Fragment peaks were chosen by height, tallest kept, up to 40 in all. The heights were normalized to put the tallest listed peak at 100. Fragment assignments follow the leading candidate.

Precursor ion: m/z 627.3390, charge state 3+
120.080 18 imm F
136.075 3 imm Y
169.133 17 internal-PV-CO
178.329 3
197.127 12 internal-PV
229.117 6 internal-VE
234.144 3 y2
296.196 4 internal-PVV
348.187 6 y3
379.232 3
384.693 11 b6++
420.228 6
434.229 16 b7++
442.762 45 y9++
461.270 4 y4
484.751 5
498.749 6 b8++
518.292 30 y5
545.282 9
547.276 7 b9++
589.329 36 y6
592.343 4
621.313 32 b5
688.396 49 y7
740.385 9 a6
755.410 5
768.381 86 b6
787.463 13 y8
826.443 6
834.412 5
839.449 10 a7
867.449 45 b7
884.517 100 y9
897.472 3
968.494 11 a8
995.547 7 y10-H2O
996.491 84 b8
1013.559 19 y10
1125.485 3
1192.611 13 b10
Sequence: RFGPYFVEPVVAGLNSK, almost certain
Calculated mass: 1878.9992 Da | Precursor mass error: -2.2 ppm | Bonds covered: 11 of 16 | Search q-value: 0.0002 | Precursor neutral mass: 1878.995 Da

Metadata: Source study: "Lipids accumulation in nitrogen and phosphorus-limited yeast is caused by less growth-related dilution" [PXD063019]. The study's record names Yarrowia lipolytica and Rhodotorula toruloides. Experimental condition: strain: IFO0880; material: cells; method: label-free data-dependent acquisition, Orbitrap Fusion Lumos. Proteolytic enzyme: trypsin. Fragment ions were generated by HCD.